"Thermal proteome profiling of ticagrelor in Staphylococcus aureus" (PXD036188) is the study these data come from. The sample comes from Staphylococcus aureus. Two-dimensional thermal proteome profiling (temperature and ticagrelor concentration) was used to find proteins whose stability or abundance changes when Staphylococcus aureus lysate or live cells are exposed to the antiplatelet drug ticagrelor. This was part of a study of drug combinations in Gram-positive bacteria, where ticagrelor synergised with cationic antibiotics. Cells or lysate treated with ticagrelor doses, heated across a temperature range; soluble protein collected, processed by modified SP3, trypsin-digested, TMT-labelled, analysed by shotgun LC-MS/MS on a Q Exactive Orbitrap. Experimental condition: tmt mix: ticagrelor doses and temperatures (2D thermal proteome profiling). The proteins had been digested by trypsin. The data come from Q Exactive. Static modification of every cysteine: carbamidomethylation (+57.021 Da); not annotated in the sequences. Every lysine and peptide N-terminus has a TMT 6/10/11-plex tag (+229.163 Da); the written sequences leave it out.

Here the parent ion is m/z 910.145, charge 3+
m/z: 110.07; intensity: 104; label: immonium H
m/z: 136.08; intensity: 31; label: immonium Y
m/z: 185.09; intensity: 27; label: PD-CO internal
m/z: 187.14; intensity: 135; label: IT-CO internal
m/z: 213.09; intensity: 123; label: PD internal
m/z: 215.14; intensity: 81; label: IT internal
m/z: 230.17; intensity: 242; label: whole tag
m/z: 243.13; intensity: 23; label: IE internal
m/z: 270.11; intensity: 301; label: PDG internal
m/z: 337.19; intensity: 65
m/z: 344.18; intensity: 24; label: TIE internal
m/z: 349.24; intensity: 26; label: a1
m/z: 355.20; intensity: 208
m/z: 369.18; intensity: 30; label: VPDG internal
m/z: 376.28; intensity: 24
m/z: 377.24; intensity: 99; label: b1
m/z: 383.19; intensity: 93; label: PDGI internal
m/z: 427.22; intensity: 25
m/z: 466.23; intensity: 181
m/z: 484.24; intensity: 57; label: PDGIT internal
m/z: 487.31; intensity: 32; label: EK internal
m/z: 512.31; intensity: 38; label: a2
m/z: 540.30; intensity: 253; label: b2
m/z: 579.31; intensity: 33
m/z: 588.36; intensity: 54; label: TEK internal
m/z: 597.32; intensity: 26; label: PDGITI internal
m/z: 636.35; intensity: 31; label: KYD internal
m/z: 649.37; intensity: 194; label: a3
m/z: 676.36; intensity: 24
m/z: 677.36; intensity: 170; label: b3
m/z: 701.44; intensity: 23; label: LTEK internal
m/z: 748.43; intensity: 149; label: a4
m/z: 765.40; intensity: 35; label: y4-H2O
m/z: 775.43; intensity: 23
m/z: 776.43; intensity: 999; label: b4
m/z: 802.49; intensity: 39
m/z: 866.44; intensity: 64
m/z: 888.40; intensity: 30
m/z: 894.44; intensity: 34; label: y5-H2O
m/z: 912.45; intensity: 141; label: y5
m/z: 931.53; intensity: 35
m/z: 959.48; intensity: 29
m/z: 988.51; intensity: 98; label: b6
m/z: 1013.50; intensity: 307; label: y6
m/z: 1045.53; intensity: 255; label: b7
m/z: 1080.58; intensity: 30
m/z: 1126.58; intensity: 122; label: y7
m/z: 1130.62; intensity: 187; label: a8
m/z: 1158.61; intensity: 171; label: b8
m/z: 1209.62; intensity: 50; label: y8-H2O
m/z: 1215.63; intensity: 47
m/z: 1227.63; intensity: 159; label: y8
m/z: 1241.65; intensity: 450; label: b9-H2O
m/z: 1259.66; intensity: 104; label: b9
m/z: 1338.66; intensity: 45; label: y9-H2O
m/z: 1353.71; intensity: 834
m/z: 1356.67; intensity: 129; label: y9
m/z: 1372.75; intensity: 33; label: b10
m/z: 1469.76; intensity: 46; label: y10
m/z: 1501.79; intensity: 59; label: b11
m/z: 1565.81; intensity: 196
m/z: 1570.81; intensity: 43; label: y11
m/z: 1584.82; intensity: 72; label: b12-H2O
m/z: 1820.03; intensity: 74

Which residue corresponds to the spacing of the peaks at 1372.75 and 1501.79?
Difference 129.04, in line with glutamate (E) (residue mass 129.04).

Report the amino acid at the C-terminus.
E, that is, glutamate.

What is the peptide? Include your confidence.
{"FYHVPDGITIETLTEKYDE": "99%"}

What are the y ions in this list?
y5, y6, y7, y8, y9, y10 and y11.

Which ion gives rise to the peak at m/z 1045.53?
It is b7 at m/z 1045.53: the first 7 residues (FYHVPDG), charge 1+.

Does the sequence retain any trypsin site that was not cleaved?
Yes, 1: after K16.